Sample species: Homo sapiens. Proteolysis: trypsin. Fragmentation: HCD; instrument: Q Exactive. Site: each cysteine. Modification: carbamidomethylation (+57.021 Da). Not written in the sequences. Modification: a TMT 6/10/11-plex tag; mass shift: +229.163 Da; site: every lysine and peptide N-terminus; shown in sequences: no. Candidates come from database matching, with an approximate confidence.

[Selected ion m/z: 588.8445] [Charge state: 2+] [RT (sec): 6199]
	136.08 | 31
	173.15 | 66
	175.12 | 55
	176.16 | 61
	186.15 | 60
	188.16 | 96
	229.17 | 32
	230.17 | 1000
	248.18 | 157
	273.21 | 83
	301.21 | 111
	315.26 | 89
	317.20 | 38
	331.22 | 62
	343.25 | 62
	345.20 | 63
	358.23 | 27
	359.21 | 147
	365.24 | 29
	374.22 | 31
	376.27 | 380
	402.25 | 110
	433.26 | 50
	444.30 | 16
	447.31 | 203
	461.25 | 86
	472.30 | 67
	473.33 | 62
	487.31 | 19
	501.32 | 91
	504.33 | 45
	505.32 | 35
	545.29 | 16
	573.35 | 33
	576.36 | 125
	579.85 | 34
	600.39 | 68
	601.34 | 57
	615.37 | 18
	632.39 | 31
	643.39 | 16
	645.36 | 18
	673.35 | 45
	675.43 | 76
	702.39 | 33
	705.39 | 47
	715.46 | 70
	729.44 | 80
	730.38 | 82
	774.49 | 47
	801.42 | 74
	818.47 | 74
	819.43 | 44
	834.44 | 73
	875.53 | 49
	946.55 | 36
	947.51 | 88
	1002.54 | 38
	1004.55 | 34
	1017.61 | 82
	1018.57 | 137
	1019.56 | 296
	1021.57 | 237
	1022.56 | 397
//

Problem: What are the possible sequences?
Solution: SGGNQGAK 0.90

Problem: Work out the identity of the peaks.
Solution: tag ion at 230.17 | b1 at 317.20 | b2 at 374.22 | y1 at 376.27 | y2 at 447.31 | y3-NH3 at 487.31 | y3 at 504.33 | b4 at 545.29 | y4-NH3 at 615.37 | y4 at 632.39 | b5 at 673.35

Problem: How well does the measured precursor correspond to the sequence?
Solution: A theoretical m/z of 588.8405 puts the error at +6.8 ppm.